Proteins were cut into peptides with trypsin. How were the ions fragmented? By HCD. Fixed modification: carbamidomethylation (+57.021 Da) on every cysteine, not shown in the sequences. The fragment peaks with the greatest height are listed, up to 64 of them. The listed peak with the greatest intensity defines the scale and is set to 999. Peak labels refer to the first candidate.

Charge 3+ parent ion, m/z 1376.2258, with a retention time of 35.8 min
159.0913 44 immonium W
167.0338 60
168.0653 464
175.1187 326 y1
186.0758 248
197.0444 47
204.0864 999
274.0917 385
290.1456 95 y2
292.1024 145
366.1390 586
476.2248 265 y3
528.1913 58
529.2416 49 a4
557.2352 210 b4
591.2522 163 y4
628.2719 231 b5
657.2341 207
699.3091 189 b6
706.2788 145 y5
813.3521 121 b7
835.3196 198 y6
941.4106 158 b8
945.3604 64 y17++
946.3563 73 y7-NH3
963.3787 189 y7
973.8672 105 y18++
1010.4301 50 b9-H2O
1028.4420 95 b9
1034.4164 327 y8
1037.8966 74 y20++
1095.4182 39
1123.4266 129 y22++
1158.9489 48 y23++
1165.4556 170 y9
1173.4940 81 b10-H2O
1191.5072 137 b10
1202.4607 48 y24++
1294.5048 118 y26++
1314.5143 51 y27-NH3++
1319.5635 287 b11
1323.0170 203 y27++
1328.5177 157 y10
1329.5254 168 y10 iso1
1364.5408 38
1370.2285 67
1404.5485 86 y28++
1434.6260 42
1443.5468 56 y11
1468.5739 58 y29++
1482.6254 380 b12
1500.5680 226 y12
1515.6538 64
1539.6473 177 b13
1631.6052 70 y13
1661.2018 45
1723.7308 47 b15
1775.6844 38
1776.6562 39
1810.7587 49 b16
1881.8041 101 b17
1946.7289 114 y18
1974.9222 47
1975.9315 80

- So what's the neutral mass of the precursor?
  The neutral mass is 4125.656 Da, from (m/z − 1.00728) × 3.

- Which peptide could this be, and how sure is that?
  [Acetyl]-VDYHAANQSYQYGPSSAGNGAGGGGSMGDYMAQEDDWDR 99%

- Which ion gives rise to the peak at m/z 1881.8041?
  m/z: 1881.8041 | Ion: b17 | Description: the first 17 residues (VDYHAANQSYQYGPSSA), charge 1+

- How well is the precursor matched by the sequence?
  We calculate m/z 1376.2207, so the error is +3.7 ppm.

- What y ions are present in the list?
  y1, y2, y3, y4, y5, y6, y7, y8, y9, y10, y11, y12, y13, y17, y18, y20, y22, y23, y24, y26, y27, y28 and y29.